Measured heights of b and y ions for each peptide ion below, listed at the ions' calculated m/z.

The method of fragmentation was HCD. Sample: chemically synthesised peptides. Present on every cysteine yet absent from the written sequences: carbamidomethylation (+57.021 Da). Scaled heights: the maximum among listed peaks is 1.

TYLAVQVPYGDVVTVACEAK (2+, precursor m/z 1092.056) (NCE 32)
> 218.15; 0.030 "y(2)"
> 265.12; 0.300 "b(2)"
> 347.19; 0.020 "y(3)"
> 378.20; 0.310 "b(3)"
> 449.24; 0.310 "b(4)"
> 507.22; 0.070 "y(4)"
> 548.31; 0.180 "b(5)"
> 578.26; 0.200 "y(5)"
> 676.37; 0.150 "b(6)"
> 677.33; 0.090 "y(6)"
> 704.84; 0.040 "y(13)^2"
> 775.43; 0.090 "b(7)"
> 778.38; 0.170 "y(7)"
> 877.44; 0.100 "y(8)"
> 903.46; 0.020 "y(17)^2"
> 976.51; 0.070 "y(9)"
> 1091.54; 0.020 "y(10)"
> 1092.57; 0.200 "b(10)"
> 1148.56; 0.080 "y(11)"
> 1311.62; 0.050 "y(12)"
> 1408.68; 1.000 "y(13)"
> 1507.75; 0.140 "y(14)"
> 1635.80; 0.050 "y(15)"
> 1734.87; 0.020 "y(16)"

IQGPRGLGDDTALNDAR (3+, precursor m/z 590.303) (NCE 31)
> 175.12; 0.040 "y(1)"
> 242.15; 0.170 "b(2)"
> 246.16; 0.430 "y(2)"
> 294.66; 0.020 "y(5)^2"
> 299.17; 0.020 "b(3)"
> 361.18; 0.060 "y(3)"
> 475.23; 0.340 "y(4)"
> 505.26; 0.050 "b(10)^2"
> 555.78; 0.060 "b(11)^2"
> 588.31; 0.480 "y(5)"
> 591.30; 0.020 "b(12)^2"
> 609.35; 0.010 "b(6)"
> 659.35; 0.310 "y(6)"
> 722.43; 0.020 "b(7)"
> 735.87; 0.040 "y(14)^2"
> 760.39; 0.130 "y(7)"
> 764.38; 1.000 "y(15)^2"
> 779.45; 0.020 "b(8)"
> 828.41; 0.300 "y(16)^2"
> 875.42; 0.060 "y(8)"
> 894.48; 0.060 "b(9)"
> 1009.51; 0.150 "b(10)"
> 1047.47; 0.020 "y(10)"
> 1110.55; 0.040 "b(11)"
> 1181.59; 0.080 "b(12)"
> 1217.58; 0.010 "y(12)"

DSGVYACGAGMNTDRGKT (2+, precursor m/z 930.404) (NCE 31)
> 203.07; 0.050 "b(2)"
> 260.09; 0.430 "b(3)"
> 359.16; 0.870 "b(4)"
> 461.28; 0.340 "y(4)"
> 522.22; 0.250 "b(5)"
> 576.31; 0.090 "y(5)"
> 593.26; 0.190 "b(6)"
> 634.28; 0.200 "y(12)^2"
> 669.80; 0.320 "y(13)^2"
> 677.36; 0.120 "y(6)"
> 751.33; 0.680 "y(14)^2"
> 753.29; 0.080 "b(7)"
> 791.40; 0.260 "y(7)"
> 800.86; 0.090 "y(15)^2"
> 829.37; 0.220 "y(16)^2"
> 872.89; 0.220 "y(17)^2"
> 938.37; 0.060 "b(10)"
> 979.46; 0.680 "y(9)"
> 1050.50; 0.240 "y(10)"
> 1107.52; 0.780 "y(11)"
> 1267.55; 1.000 "y(12)"
> 1338.59; 0.880 "y(13)"
> 1501.65; 0.690 "y(14)"

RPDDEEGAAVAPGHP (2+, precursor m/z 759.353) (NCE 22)
> 253.13; 0.030 "y(2)"
> 254.16; 0.040 "b(2)"
> 369.19; 0.030 "b(3)"
> 407.20; 0.250 "y(4)"
> 478.24; 0.060 "y(5)"
> 484.22; 0.030 "b(4)"
> 520.74; 0.010 "b(10)^2"
> 556.25; 0.020 "b(11)^2"
> 648.35; 0.010 "y(7)"
> 701.82; 1.000 "b(14)^2"
> 742.30; 0.010 "b(6)"
> 941.40; 0.010 "b(9)"
> 1034.49; 0.020 "y(11)"
> 1040.46; 0.070 "b(10)"
> 1111.50; 0.260 "b(11)"
> 1149.52; 0.020 "y(12)"
> 1264.54; 0.020 "y(13)"
> 1265.58; 0.040 "b(13)"

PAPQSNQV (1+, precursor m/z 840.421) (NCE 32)
> 169.10; 0.070 "b(2)"
> 246.14; 0.060 "y(2)"
> 266.15; 0.020 "b(3)"
> 360.19; 0.020 "y(3)"
> 394.21; 0.110 "b(4)"
> 447.22; 0.070 "y(4)"
> 481.24; 0.050 "b(5)"
> 575.28; 0.030 "y(5)"
> 595.28; 0.060 "b(6)"
> 672.33; 1.000 "y(6)"
> 723.34; 0.050 "b(7)"
> 743.37; 0.090 "y(7)"

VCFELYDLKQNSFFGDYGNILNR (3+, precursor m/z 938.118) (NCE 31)
> 175.12; 0.140 "y(1)"
> 260.11; 0.990 "b(2)"
> 289.16; 0.190 "y(2)"
> 402.25; 0.290 "y(3)"
> 407.17; 0.220 "b(3)"
> 425.23; 0.010 "y(7)^2"
> 515.33; 0.110 "y(4)"
> 536.22; 0.220 "b(4)"
> 584.79; 0.020 "y(10)^2"
> 629.37; 0.130 "y(5)"
> 649.30; 0.110 "b(5)"
> 686.39; 0.520 "y(6)"
> 705.84; 0.010 "b(11)^2"
> 749.36; 0.030 "b(12)^2"
> 812.36; 0.050 "b(6)"
> 849.46; 0.790 "y(7)"
> 886.94; 0.200 "y(15)^2"
> 927.39; 0.040 "b(7)"
> 943.48; 0.170 "y(16)^2"
> 964.48; 0.250 "y(8)"
> 1000.99; 0.110 "y(17)^2"
> 1021.51; 1.000 "y(9)"
> 1040.48; 0.040 "b(8)"
> 1082.53; 0.170 "y(18)^2"
> 1139.07; 0.090 "y(19)^2"
> 1168.57; 0.700 "b(9)"
> 1203.59; 0.080 "y(20)^2"
> 1277.12; 0.200 "y(21)^2"
> 1296.63; 0.030 "b(10)"
> 1315.64; 0.240 "y(11)"
> 1357.14; 0.020 "y(22)^2"
> 1402.68; 0.150 "y(12)"
> 1410.67; 0.010 "b(11)"
> 1497.70; 0.020 "b(12)"
> 1516.72; 0.170 "y(13)"
> 1644.77; 0.140 "y(14)"
> 1772.87; 0.030 "y(15)"

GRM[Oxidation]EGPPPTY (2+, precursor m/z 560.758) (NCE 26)
> 182.08; 0.180 "y(1)"
> 214.13; 0.020 "b(2)"
> 274.12; 0.020 "b(5)^2"
> 283.13; 0.020 "y(2)"
> 322.64; 0.310 "b(6)^2"
> 361.17; 0.020 "b(3)"
> 371.17; 1.000 "b(7)^2"
> 380.18; 0.170 "y(3)"
> 419.70; 0.350 "b(8)^2"
> 470.22; 0.570 "b(9)^2"
> 477.23; 0.330 "y(4)"
> 490.21; 0.080 "b(4)"
> 547.23; 0.260 "b(5)"
> 574.29; 0.130 "y(5)"
> 631.31; 0.030 "y(6)"
> 644.28; 0.380 "b(6)"
> 741.33; 0.180 "b(7)"
> 939.44; 0.200 "b(9)"

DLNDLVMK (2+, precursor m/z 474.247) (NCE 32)
> 147.11; 0.250 "y(1)"
> 229.12; 0.260 "b(2)"
> 278.15; 0.440 "y(2)"
> 343.16; 0.530 "b(3)"
> 377.22; 0.230 "y(3)"
> 458.19; 0.050 "b(4)"
> 490.31; 0.170 "y(4)"
> 571.27; 0.020 "b(5)"
> 605.33; 0.220 "y(5)"
> 719.38; 1.000 "y(6)"

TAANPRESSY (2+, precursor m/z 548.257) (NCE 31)
> 173.09; 0.820 "b(2)"
> 182.08; 0.300 "y(1)"
> 244.13; 0.260 "b(3)"
> 269.11; 0.130 "y(2)"
> 358.17; 0.110 "b(4)"
> 369.67; 0.060 "y(6)^2"
> 426.70; 0.050 "y(7)^2"
> 462.21; 0.040 "y(8)^2"
> 497.73; 0.020 "y(9)^2"
> 641.29; 0.030 "y(5)"
> 738.34; 1.000 "y(6)"
> 740.37; 0.020 "b(7)"
> 827.40; 0.070 "b(8)"
> 852.38; 0.470 "y(7)"
> 914.43; 0.110 "b(9)"
> 923.42; 0.990 "y(8)"
> 994.46; 0.090 "y(9)"

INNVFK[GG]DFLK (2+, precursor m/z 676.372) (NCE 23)
> 147.11; 0.140 "y(1)"
> 228.13; 0.250 "b(2)"
> 260.20; 0.060 "y(2)"
> 342.18; 0.310 "b(3)"
> 407.27; 0.060 "y(3)"
> 441.25; 0.300 "b(4)"
> 522.29; 0.130 "y(4)"
> 562.81; 0.220 "y(8)^2"
> 588.31; 0.050 "b(5)"
> 619.83; 0.400 "y(9)^2"
> 764.43; 0.190 "y(5)"
> 830.45; 0.070 "b(6)"
> 911.50; 1.000 "y(6)"
> 945.48; 0.050 "b(7)"
> 1010.57; 0.210 "y(7)"
> 1092.55; 0.050 "b(8)"
> 1124.61; 0.370 "y(8)"
> 1205.63; 0.120 "b(9)"
> 1238.65; 0.050 "y(9)"

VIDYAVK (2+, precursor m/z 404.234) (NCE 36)
> 147.11; 0.880 "y(1)"
> 213.16; 0.140 "b(2)"
> 246.18; 1.000 "y(2)"
> 317.22; 0.560 "y(3)"
> 328.19; 0.080 "b(3)"
> 480.28; 0.550 "y(4)"
> 562.29; 0.030 "b(5)"
> 595.31; 0.640 "y(5)"
> 708.39; 0.240 "y(6)"

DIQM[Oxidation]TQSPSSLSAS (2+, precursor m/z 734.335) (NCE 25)
> 106.05; 0.080 "y(1)"
> 177.09; 0.310 "y(2)"
> 229.12; 0.240 "b(2)"
> 264.12; 0.430 "y(3)"
> 357.18; 0.590 "b(3)"
> 377.20; 0.120 "y(4)"
> 464.24; 0.080 "y(5)"
> 504.21; 0.560 "b(4)"
> 605.26; 0.430 "b(5)"
> 648.32; 1.000 "y(7)"
> 733.32; 0.620 "b(6)"
> 735.35; 0.710 "y(8)"
> 820.35; 0.820 "b(7)"
> 863.41; 0.100 "y(9)"
> 917.40; 0.060 "b(8)"
> 964.46; 0.090 "y(10)"
> 1004.44; 0.210 "b(9)"
> 1091.47; 0.270 "b(10)"
> 1111.49; 0.050 "y(11)"
> 1204.55; 0.240 "b(11)"
> 1291.58; 0.060 "b(12)"